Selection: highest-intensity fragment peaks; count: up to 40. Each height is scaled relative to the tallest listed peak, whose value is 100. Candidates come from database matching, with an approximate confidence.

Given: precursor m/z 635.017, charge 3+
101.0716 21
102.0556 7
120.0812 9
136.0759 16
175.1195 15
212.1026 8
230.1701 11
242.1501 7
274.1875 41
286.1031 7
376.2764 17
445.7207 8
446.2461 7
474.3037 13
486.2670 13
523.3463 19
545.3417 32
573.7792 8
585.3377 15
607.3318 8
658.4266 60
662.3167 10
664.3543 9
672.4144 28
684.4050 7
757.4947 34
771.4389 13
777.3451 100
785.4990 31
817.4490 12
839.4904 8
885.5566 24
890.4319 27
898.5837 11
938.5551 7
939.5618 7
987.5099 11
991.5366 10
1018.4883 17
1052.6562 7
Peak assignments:
175.1195,y1+ +R
474.3037,y4+ +SVL
545.3417,y5+ +A
658.4266,y6+ +I
757.4947,y7+ +V
885.5566,y8+ +Q
446.2461,b2+ +[TMT6plex]-SE
662.3167,b4+ +SE
777.3451,b5+ +D
890.4319,b6+ +L
1018.4883,b7+ +Q
242.1501,int. LQ
101.0716,Q immonium
102.0556,E immonium
230.1701,cleaved tag
Proposed peptides:
#1 [TMT6plex]-SESEDLQQVIASVLR (prob. 0.99)
Modified residues: a TMT 6/10/11-plex tag on the N-terminus | Elemental formula: C78[13C]4H140N21[15N]O29 | Bond coverage: 10 of 14 | Protein's organism: Rattus norvegicus | Neutral mass: 1902.029 Da

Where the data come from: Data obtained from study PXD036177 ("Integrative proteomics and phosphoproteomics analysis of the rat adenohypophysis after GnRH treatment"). The biological source of the sample is Rattus norvegicus. The protease here was trypsin. Measured on Q Exactive HF (HCD).